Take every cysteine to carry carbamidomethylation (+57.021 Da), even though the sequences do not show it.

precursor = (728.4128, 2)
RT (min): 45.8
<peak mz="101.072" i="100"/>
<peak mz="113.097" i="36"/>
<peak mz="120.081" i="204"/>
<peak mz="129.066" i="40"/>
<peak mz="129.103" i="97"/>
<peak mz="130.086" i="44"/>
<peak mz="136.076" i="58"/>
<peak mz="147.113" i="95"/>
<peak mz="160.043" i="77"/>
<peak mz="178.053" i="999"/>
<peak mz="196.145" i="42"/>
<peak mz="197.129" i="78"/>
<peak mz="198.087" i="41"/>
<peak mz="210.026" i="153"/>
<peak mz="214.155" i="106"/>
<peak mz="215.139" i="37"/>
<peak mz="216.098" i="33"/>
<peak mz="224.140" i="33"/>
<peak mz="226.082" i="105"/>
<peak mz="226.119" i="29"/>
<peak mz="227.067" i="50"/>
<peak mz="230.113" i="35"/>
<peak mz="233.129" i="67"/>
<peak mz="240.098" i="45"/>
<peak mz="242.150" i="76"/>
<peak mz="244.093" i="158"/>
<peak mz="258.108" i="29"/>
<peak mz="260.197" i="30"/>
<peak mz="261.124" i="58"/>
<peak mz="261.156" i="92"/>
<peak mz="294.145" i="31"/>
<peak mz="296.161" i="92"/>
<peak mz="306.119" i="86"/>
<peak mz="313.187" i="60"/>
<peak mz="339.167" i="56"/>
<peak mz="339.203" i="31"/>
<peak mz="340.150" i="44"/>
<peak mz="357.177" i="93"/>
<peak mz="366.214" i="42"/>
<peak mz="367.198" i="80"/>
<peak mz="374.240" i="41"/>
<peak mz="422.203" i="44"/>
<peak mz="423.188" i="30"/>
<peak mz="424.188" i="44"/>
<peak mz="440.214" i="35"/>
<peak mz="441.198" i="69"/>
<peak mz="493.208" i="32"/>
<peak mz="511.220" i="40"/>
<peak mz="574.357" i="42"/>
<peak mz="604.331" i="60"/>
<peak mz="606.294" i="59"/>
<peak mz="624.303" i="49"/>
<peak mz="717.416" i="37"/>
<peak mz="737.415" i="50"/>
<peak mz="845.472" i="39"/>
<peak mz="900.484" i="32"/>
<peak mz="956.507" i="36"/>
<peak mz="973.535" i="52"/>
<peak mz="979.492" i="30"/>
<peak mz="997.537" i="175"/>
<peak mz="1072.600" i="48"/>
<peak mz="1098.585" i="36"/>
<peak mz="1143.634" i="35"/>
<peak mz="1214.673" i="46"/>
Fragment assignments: 101.072 [a1]; 129.103 [y1-H2O]; 130.086 [y1-NH3]; 147.113 [y1]; 214.155 [a2]; 224.140 [b2-H2O]; 242.150 [b2]; 260.197 [y2]; 296.161 [b3-NH3]; 313.187 [b3]; 366.214 [b4-H2O]; 367.198 [b4-NH3]; 604.331 [y5]; 717.416 [y6]; 845.472 [y7]; 956.507 [y8-NH3]; 973.535 [y8]; 1072.600 [y9]; 1143.634 [y10]; 1214.673 [y11]
Candidate sequences:
1. QLAAVQQLSQELK: near certain
Modifications: none
Formula: C63H110N18O21
Error: +1.2 ppm
Explained intensity: 25%
Cleavages seen: 9 of 12
Order taken from the database: Q1-L2, S9-E11

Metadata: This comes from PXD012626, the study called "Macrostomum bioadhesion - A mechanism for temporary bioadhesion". The biological source of the sample is Macrostomum lignano. The sample: strain: DV1; material: tail tissue; extract: deglycosylated. Digested with trypsin. Which instrument and fragmentation? Q Exactive and HCD.